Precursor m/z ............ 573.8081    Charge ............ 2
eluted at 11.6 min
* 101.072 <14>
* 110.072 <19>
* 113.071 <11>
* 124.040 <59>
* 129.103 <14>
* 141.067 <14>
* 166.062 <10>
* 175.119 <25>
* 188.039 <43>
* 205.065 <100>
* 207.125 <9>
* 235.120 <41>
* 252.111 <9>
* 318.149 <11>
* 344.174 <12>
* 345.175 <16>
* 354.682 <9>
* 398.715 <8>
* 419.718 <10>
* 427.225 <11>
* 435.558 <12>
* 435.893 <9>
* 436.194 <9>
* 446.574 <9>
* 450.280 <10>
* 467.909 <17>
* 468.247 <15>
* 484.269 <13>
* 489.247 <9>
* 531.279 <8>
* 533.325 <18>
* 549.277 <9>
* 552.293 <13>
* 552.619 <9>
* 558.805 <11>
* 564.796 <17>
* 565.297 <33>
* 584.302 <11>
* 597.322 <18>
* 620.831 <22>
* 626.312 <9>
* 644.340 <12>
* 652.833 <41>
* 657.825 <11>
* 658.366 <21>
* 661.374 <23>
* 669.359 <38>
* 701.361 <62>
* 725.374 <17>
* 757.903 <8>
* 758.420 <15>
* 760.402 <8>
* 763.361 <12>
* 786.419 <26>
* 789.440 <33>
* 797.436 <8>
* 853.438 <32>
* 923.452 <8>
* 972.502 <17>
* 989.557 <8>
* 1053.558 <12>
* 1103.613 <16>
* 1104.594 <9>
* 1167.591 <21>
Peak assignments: 175.119 [y1] | 344.174 [y2-NH3] | 489.247 [b5] | 565.297 [prec-NH3++] | 658.366 [y5] | 758.420 [a8] | 786.419 [b8] | 972.502 [b9]
ID: SGSTRSPIWR (0.90)
Mods: none; Formula: C49H79N17O15; Precursor error: +6.5 ppm; Matched intensity: 13%; Bonds covered: 3 of 9; Protein match: Large ribosomal subunit protein uL4 (rplD, A0A8S0WEH9); Position in protein: 75-84; Order not fixed by the main ion series: S1-R5, S6-I8
Probable co-eluting peptide: GM[Oxidation]LPHNSLGAQM[Oxidation]FRK [z=3] - 205.065 [b2] | 318.149 [b3] | 597.322 [y4] | 853.438 [y7] | 923.452 [b9] | 1053.558 [y9]

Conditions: The sample was taken from Acididesulfobacillus acetoxydans. Sample conditions: strain: DSM 29876; material: cells; medium: anoxic basal medium with glycerol and yeast extract; time: mid-exponential phase; treatment: sulfate as electron acceptor (20 mM sulfate). The protein sample was treated with trypsin for digestion. Mass spectrometer: Orbitrap Exploris 480. Fragmentation method: HCD.